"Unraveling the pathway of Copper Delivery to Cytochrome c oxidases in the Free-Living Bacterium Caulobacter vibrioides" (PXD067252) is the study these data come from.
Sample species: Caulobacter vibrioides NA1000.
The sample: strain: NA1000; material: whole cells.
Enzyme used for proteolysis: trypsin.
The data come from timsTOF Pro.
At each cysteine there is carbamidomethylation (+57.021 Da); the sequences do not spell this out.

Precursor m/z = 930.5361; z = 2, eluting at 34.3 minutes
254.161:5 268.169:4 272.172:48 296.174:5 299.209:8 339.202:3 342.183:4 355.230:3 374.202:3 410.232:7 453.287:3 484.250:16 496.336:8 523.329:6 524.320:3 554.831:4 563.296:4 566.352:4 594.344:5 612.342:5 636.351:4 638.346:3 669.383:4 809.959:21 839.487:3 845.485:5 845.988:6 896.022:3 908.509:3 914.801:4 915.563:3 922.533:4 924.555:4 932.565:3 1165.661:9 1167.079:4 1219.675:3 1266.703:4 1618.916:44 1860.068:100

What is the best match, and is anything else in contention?
AVAPALATGNAVVLKPDPR
Estimated confidence: 0.99
Close rivals: none

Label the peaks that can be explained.
272.172 [y(2)], 484.250 [y(4)], 612.342 [y(5)], 554.831 [y(10)^2], 1165.661 [y(11)], 1266.703 [y(12)], 669.383 [y(13)^2], 1618.916 [y(16)], 809.959 [y(16)^2], 845.485 [y(17)^2], 339.202 [b(4)], 410.232 [b(5)], 523.329 [b(6)], 254.161 [y(2)-H2O], 594.344 [y(5)-H2O], 1860.068 [precursor], 845.988 [y(17)^2 13C]

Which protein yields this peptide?
NAD-dependent benzaldehyde dehydrogenase II (CCNA_02480, A0A0H3C9W2), residues 165 to 183.

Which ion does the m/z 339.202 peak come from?
That peak, m/z 339.202, is b(4): the first 4 residues (AVAP), charge 1+.